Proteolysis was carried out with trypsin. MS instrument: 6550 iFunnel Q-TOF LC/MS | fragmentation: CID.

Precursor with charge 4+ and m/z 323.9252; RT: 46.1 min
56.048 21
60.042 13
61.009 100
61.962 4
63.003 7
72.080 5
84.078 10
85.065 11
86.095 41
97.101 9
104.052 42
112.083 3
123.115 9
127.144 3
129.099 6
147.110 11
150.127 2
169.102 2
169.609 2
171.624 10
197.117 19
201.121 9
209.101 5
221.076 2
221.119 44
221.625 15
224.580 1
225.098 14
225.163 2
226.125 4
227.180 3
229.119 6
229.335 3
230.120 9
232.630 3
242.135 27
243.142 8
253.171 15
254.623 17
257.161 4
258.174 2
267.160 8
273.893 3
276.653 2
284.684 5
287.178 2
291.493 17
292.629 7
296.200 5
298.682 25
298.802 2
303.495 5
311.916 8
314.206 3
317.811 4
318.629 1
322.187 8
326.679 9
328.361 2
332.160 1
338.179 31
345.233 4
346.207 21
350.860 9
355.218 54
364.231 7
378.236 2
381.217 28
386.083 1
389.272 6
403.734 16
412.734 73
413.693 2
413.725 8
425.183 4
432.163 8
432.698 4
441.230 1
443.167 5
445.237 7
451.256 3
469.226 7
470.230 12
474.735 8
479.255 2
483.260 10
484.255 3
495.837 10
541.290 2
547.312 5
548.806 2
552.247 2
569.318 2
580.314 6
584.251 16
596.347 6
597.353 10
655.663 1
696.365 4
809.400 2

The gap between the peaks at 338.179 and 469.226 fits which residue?
Between the peaks lies a gap of 131.047, matching methionine (M), for which the residue mass is 131.040.

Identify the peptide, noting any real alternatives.
SHLMDLLHAQK
Estimated probability: 0.99

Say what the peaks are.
{"346.207": "y3+", "483.260": "y4+", "242.135": "y4++", "596.347": "y5+", "298.682": "y5++", "355.218": "y6++", "412.734": "y7++", "225.098": "b2+", "338.179": "b3+", "469.226": "b4+", "584.251": "b5+", "292.629": "b5++", "257.161": "y2-H2O+", "403.734": "y7-H2O++", "441.230": "a4+", "322.187": "int. LHA", "364.231": "int. LLH", "86.095": "imm. L/I", "104.052": "imm. M"}